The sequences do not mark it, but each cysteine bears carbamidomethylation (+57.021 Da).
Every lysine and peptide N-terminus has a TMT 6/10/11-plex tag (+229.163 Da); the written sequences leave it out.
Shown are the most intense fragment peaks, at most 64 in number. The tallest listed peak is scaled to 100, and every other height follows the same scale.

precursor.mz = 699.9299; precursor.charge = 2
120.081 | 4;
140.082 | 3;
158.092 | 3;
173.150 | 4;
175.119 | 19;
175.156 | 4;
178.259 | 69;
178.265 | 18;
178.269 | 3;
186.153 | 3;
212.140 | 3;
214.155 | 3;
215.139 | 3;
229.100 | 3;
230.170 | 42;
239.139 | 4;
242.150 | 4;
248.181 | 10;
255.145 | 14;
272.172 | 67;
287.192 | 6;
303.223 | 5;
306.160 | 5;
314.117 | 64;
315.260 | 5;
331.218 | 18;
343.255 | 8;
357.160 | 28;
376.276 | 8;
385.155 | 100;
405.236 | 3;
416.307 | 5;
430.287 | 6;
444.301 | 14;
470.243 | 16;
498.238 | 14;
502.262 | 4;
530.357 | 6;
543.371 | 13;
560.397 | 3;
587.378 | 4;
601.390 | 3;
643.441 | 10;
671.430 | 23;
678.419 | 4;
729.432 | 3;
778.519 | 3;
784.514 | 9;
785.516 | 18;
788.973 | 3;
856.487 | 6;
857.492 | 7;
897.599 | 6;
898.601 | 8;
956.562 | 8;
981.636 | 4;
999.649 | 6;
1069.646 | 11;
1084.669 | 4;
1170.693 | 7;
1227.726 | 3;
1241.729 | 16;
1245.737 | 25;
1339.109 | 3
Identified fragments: y1 +R = 175.119 | y2 +P = 272.172 | y4 +TE = 502.262 | y7 +QIL = 856.487 | b1 +T = 331.218 | b2 +L = 444.301 | b3 +V = 543.371 | b4 +Q = 671.430 | b5 +I = 784.514 | b6 +L = 897.599 | y1-NH3 = 158.092 | y2-NH3 = 255.145 | a1 = 303.223 | a2 = 416.307 | cleaved tag = 230.170
Best candidate: TLVQILTEPR 0.99
Mods: only the fixed ones
Molecular formula: C60[13C]4H112N15[15N]O18
Calculated monoisotopic mass: 1397.8445 Da
Precursor error: +0.5 ppm
Backbone bonds with an ion: 8 of 9
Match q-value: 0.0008
Residues the ladder does not order: T7-E8

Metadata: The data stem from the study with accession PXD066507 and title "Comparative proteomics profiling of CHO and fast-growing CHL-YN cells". Material from Cricetulus griseus was analysed. Recorded for this sample: tmt channels: CHO-K1-IgG cells, CHL-YN-IgG cells, lung tissue (triplicates); fraction: 23. The protease used was trypsin. Spectra from Orbitrap Fusion Lumos, fragmentation method HCD.